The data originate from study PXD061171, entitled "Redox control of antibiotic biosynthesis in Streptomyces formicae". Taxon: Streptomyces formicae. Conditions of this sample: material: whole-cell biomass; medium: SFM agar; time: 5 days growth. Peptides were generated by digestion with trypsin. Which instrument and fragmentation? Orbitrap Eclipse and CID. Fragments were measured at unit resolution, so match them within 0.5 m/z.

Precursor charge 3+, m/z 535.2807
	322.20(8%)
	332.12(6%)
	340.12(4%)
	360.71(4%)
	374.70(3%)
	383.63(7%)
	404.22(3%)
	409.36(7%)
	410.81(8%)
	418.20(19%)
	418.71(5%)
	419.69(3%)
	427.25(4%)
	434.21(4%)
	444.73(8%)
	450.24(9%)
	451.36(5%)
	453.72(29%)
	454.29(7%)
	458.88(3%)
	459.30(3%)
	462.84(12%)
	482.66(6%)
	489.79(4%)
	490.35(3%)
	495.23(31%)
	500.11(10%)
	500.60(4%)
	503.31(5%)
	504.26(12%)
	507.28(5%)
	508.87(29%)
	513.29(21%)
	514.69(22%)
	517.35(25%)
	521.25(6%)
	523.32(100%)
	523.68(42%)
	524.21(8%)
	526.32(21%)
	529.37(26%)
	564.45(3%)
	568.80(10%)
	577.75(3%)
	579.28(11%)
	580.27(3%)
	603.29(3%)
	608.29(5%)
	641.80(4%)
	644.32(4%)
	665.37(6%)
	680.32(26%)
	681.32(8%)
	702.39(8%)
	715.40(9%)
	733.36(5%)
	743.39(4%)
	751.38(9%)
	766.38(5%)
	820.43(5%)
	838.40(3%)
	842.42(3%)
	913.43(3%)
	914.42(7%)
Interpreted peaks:
y2 322.20
y3 450.24
y4 579.28
y5 680.32
y6 751.38
y7 838.40
b2 507.28
b3 608.29
b4 665.37
b5 766.38
b7++ 462.84
b8++ 513.29
b11++ 715.40
b6-H2O++ 418.20
b7-H2O++ 453.72
b8-H2O++ 504.26
b9-H2O++ 568.80
parent-H2O+++ 529.37
y5 isotope 681.32
Peptide: [TMTpro]-TTTGTSATEQFR
Probability: 99%
Molecular formula: C61[13C]7H111N17[15N]2O25
Intensity explained: 34%
Bond coverage: 10 of 11
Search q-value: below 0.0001
Residues the ladder does not order: T1-T2